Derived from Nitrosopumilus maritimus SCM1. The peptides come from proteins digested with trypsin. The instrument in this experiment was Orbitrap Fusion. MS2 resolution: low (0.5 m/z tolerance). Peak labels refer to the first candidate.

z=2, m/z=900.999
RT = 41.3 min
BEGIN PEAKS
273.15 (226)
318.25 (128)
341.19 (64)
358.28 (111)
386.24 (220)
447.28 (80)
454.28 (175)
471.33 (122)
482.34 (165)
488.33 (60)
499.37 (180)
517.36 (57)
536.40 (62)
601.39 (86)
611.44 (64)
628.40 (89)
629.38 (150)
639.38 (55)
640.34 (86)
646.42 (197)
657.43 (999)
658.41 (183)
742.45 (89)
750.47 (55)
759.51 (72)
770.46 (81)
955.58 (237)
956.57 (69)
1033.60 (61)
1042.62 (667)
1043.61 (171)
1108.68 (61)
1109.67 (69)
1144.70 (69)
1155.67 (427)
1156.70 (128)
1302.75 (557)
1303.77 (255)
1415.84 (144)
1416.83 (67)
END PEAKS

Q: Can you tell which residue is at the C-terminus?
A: Lysine, K.

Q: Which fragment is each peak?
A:
ion	m/z
y_3	318.25
y_4	447.28
y_6	657.43
y_7	770.46
y_9	955.58
y_10	1042.62
y_11	1155.67
y_12	1302.75
y_13	1415.84
b_3	273.15
b_4	386.24
b_5	499.37
b_6	646.42
b_7	759.51
b_11	1144.70
y_6-H2O	639.38
y_6-NH3	640.34
b_5-NH3	482.34
b_6-H2O	628.40
b_6-NH3	629.38
b_7-NH3	742.45
a_4	358.28
a_5	471.33
y_6 iso1	658.41
y_9 iso1	956.57
y_10 iso1	1043.61
y_11 iso1	1156.70
y_12 iso1	1303.77
y_13 iso1	1416.83

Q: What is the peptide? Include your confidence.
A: TGNLLFISGQIPLENGK [firm]

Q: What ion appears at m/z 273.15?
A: At m/z 273.15: b_3, corresponding to the first 3 residues (TGN), charge 1+.

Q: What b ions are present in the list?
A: b3, b4, b5, b6, b7 and b11.